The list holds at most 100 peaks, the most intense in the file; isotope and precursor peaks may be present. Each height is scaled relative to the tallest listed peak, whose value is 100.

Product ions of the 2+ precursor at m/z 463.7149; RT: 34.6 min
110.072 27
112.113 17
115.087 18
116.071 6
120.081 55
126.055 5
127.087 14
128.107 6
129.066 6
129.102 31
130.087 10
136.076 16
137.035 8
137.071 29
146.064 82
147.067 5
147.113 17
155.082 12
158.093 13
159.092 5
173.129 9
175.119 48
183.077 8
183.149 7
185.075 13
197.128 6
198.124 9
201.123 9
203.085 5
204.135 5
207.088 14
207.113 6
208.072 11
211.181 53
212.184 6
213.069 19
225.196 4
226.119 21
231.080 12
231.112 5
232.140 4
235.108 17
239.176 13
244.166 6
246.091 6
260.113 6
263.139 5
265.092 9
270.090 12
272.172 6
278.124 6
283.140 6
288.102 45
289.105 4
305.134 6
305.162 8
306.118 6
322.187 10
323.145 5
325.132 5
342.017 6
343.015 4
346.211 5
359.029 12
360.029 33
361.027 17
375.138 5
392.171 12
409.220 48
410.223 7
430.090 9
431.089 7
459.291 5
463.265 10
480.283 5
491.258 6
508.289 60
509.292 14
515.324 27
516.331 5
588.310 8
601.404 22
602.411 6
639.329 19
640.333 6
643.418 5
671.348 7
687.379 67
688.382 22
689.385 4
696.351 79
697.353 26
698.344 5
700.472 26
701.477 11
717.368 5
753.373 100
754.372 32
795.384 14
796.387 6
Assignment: [Acetyl]-MGGMVSFR, 80%
Peak identities: y1 +R = 175.119, y2 +F = 322.187, y3 +S = 409.220, y4 +V = 508.289, y5 +M = 639.329, y6 +G = 696.351, y7 +G = 753.373, b2 +[Acetyl]-MG = 231.080, b3 +G = 288.102, y1-NH3 = 158.093, y2-NH3 = 305.162, y4-NH3 = 491.258, b2-H2O = 213.069, b3-H2O = 270.090, a1 = 146.064, a2 = 203.085, SF-CO internal = 207.113, SF internal = 235.108, GGM internal = 246.091, immonium F = 120.081, a1 iso1 = 147.067, b3 iso1 = 289.105, y3 iso1 = 410.223, y4 iso1 = 509.292, y5 iso1 = 640.333, y6 iso1 = 697.353, y7 iso1 = 754.372

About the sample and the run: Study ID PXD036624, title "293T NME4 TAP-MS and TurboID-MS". Organism(s): Homo sapiens. The sample: strain: HEK293T; material: cells; treatment: bait: NME4. Cleavage enzyme: trypsin. Acquisition: HCD on Q Exactive HF.